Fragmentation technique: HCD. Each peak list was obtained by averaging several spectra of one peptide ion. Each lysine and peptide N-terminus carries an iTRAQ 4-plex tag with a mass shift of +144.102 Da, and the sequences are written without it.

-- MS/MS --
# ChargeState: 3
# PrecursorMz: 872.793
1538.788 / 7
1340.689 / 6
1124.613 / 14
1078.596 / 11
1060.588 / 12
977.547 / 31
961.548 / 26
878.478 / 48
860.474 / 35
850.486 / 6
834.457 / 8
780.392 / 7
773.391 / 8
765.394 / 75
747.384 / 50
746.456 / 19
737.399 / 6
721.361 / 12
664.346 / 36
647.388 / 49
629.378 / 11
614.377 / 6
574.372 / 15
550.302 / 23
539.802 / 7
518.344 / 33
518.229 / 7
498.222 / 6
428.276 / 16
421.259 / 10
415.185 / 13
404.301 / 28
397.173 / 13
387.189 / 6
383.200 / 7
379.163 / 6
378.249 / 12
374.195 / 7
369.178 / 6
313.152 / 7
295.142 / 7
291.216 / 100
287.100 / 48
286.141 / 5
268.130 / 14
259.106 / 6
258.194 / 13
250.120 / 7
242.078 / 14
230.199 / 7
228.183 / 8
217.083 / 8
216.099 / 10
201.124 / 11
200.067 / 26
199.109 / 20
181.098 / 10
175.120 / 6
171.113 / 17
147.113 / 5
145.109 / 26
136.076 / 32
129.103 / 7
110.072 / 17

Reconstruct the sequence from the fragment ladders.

Precursor: m/z 872.793; charge: 3+; neutral mass: 2615.357 Da.

y series from the C-terminal end, starting value H2O + H+ (19.018):
y1 291.216: +272.198 = K(+144.10)
y2 404.301: +113.085 = L/I
y3 518.344: +114.043 = N
y4 647.388: +129.044 = E
y5 746.456: +99.068 = V
y7 961.548: +215.092 = a gap that fits N + T, or Q + S (order open)
y8 1124.613: +163.065 = Y
y10 1340.689: +216.076 = a gap that fits C + L/I, or D + T, or E + S (order open)
y12 1538.788: +198.099 = a gap that fits P + T (order open)
Between the last y ion and the whole peptide (MH+): 1077.58 = residues left unassigned

In the b series, reading runs from the N-terminus and begins at a proton (1.007):
b1 258.194: +257.187 = L/I with the terminal +144.10
b2 421.259: +163.065 = Y
b3 550.302: +129.043 = E
b4 664.346: +114.044 = N
b5 765.394: +101.048 = T
b6 878.478: +113.084 = L/I
b7 977.547: +99.069 = V
b8 1078.596: +101.049 = T

Result: LYENTLVT(198.099 Da)(216.076 Da)Y(215.092 Da)VENLK, incomplete where a mass is shown. Leu and Ile weigh the same, so both are written L.

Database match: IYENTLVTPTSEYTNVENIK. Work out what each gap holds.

PT accounts for the 198.099 gap (calc. 198.100).
SE accounts for the 216.076 gap (calc. 216.075).
TN accounts for the 215.092 gap (calc. 215.091).
The whole peptide comes to 2615.357 Da, against 2615.357 measured.

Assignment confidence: 99%
Peak identities:
* 291.216 = y1
* 765.394 = b5
* 747.384 = b5-H2O
* 647.388 = y4
* 878.478 = b6
* 664.346 = b4
* 518.344 = y3
* 136.076 = immonium Y
* 977.547 = b7
* 404.301 = y2
* 961.548 = y7
* 145.109 = intact tag
* 550.302 = b3
* 199.109 = int. TP
* 746.456 = y5
* 171.113 = int. TP-CO
* 268.130 = int. PTS-H2O
* 1124.613 = y8
* 258.194 = b1
* 415.185 = int. PTSE
* 1060.588 = b8-H2O
* 629.378 = y4-H2O
* 201.124 = int. VT
* 1078.596 = b8
* 181.098 = int. TP-H2O
* 216.099 = int. NT
* 421.259 = b2
* 217.083 = int. SE
* 1538.788 = y12
* 230.199 = a1
* 850.486 = a6
* 1340.689 = y10
* 379.163 = int. YTN
* 737.399 = a5
* 387.189 = int. TPTS
* 286.141 = int. PTS